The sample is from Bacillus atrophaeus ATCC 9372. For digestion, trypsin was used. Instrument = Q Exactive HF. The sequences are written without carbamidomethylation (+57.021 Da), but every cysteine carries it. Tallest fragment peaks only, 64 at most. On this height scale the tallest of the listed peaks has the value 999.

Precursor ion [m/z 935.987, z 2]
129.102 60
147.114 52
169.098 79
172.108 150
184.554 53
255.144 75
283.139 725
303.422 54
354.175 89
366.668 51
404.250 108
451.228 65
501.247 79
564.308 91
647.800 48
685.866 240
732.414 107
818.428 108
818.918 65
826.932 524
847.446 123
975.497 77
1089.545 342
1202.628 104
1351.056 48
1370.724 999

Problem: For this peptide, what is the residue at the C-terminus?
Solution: K (lysine).

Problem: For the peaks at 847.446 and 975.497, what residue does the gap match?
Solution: Spacing 128.051 -> glutamine (Q), residue mass 128.059.

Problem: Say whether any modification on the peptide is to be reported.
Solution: No, none to report.

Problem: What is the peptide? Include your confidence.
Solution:
- AFPGQPAINQDSQISGLK (prob. 99%)

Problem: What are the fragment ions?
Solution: 129.102 = y(1)-H2O, 147.114 = y(1), 169.098 = internal-PA, 283.139 = internal-PGQ, 354.175 = internal-GQPA, 404.250 = y(4), 451.228 = internal-PGQPA, 501.247 = b(5), 685.866 = y(13)++, 732.414 = y(7), 818.428 = y(16)-NH3++, 826.932 = y(16)++, 847.446 = y(8), 975.497 = y(9), 1089.545 = y(10), 1202.628 = y(11), 1370.724 = y(13)

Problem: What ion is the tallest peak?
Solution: Peak at m/z 1370.724, assigned y(13): the last 13 residues (PAINQDSQISGLK), charge 1+.

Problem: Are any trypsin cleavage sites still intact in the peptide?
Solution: None.

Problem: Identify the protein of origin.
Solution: NADH-dependent flavin oxidoreductase (BATR1942_10410, A0ABN3ZAP5), residues 71 to 88.